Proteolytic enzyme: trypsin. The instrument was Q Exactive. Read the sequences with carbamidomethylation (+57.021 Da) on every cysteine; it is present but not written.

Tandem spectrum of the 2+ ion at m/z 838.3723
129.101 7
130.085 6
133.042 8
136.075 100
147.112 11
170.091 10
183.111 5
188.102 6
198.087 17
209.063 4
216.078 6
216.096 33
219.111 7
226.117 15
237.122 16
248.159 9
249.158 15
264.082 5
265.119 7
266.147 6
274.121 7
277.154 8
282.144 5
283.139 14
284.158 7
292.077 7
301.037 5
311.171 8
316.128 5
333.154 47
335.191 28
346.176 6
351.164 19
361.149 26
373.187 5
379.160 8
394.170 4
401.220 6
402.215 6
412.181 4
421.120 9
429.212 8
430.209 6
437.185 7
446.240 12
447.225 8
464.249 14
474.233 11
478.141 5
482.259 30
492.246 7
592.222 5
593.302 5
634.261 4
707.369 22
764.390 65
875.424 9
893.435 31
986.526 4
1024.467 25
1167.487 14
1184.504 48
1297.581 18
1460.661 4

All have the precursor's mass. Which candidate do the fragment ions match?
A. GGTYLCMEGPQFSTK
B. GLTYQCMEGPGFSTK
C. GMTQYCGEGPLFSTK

GGTYLCMEGPQFSTK, choice A.

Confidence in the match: 0.99
Identified fragments: y1-H2O = 129.10, y1-NH3 = 130.09, C(cam) immonium = 133.04, Y immonium = 136.08, y1 = 147.11, a3 = 188.10, b3-H2O = 198.09, b3 = 216.10, PQ internal = 226.12, TY-CO internal = 237.12, y2 = 248.16, YL-CO internal = 249.16, CM-CO internal = 264.08, TY internal = 265.12, LC internal = 274.12, YL internal = 277.15, GPQ internal = 283.14, CM internal = 292.08, y3 = 335.19, a4 = 351.16, b4-H2O = 361.15, PQF internal = 373.19, b4 = 379.16, EGPQ internal = 412.18, CME internal = 421.12, GPQF internal = 430.21, YLC internal = 437.19, y8++ = 447.23, y4-H2O = 464.25, b5-H2O = 474.23, CMEG internal = 478.14, y4 = 482.26, b5 = 492.25, b6-H2O = 634.26, y6 = 707.37, y7 = 764.39, y8-H2O = 875.42, y8 = 893.44, y9 = 1024.47, y10-NH3 = 1167.49, y10 = 1184.50, y11 = 1297.58, y12 = 1460.66